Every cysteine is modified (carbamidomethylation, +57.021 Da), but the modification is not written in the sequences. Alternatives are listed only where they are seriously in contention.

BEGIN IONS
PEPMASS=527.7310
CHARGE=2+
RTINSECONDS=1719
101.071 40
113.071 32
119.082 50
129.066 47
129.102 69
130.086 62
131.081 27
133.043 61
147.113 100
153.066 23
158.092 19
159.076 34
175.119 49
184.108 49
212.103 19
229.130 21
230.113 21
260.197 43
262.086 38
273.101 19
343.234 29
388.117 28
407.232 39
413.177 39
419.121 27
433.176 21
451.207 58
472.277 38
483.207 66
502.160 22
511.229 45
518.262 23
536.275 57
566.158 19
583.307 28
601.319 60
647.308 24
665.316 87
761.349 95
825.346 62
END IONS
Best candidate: AGTCEEM[Oxidation]IK (low, 50%) / AGTCEEM[Oxidation]LK (low, 50%)
These differ only by I and L, which have the same mass.
Precursor neutral mass: 1053.447 Da
Ion assignments, taking the likeliest candidate: 101.07 (a(2)), 129.07 (b(2)), 129.10 (y(1)-H2O), 130.09 (y(1)-NH3), 131.08 (internal-GT-CO), 133.04 (imm. C(cam)), 147.11 (y(1)), 159.08 (internal-GT), 212.10 (b(3)-H2O), 230.11 (b(3)), 260.20 (y(2)), 262.09 (internal-TC), 343.23 (y(3)-CH4SO), 407.23 (y(3)), 413.18 (y(6)²⁺), 419.12 (internal-CEE), 472.28 (y(4)-CH4SO), 483.21 (y(8)-H2O²⁺), 518.26 (y(4)-H2O), 536.28 (y(4)), 566.16 (internal-CEEM[Oxidation]), 601.32 (y(5)-CH4SO), 647.31 (y(5)-H2O), 665.32 (y(5)), 761.35 (y(6)-CH4SO), 825.35 (y(6))

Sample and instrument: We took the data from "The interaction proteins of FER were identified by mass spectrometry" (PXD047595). The sample under study is from Arabidopsis thaliana. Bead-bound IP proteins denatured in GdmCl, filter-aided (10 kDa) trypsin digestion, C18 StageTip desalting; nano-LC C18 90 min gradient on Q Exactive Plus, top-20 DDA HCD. Experimental condition: genotype: FER-GFP transgenic; treatment: FER-GFP pull-down. Digested with trypsin. Fragmentation was carried out by HCD, with Q Exactive Plus as the instrument.